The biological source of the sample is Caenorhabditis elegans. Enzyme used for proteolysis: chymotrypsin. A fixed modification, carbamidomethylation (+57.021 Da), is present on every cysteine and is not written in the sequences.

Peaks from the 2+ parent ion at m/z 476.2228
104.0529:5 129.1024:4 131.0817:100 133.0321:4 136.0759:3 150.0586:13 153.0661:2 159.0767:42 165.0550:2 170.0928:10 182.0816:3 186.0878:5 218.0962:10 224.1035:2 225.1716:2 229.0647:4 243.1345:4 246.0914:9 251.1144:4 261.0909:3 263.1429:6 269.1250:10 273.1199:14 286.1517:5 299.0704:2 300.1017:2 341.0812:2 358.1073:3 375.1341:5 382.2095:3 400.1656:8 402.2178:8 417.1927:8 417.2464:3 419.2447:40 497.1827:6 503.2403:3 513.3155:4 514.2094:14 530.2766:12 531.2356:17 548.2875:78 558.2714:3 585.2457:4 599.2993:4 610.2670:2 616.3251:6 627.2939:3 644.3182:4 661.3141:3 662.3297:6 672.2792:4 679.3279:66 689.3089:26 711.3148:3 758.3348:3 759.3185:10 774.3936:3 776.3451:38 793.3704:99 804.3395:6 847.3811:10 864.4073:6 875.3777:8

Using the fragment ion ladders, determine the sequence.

With m/z 476.2228 and charge 2+, the precursor has a neutral mass of 950.431 Da.

y ions read from the C-terminal end; the starting point is water plus a proton (19.018):
y1 150.0586: +131.0408 = M
y2 263.1429: +113.0843 = L/I
y3 419.2447: +156.1018 = R
y4 548.2875: +129.0428 = E
y5 679.3279: +131.0404 = M
y6 793.3704: +114.0425 = N
y7 864.4073: +71.0369 = A
Going from the last y ion to the whole peptide (MH+): 87.03 = S

Reading the b ions from the N-terminus, with a proton (1.007) as the start:
b2 159.0767: +158.0694 = possibly A + S, or G + T (order not shown)
b3 273.1199: +114.0432 = N
b 689.3089: +416.1890 = a gap, left open
From the final b ion to the full peptide (MH+, water subtracted): 244.12 = possibly F + P, or L/I + M (order not shown)

Result: SANMERIM, 950.431 Da (calculated). Note that the steps do not separate L from I.

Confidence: very high
Assignments: 104.0529 M immonium; 131.0817 a2; 150.0586 y1; 159.0767 b2; 186.0878 int AN; 218.0962 int NM-CO; 246.0914 int NM; 261.0909 int ME; 263.1429 y2; 273.1199 b3; 286.1517 int ER; 375.1341 int NME; 402.2178 y3-NH3; 417.1927 int MER; 419.2447 y3; 530.2766 y4-H2O; 531.2356 int NMER; 548.2875 y4; 661.3141 y5-H2O; 672.2792 b6-NH3; 679.3279 y5; 689.3089 b6; 776.3451 y6-NH3; 793.3704 y6; 847.3811 y7-NH3; 864.4073 y7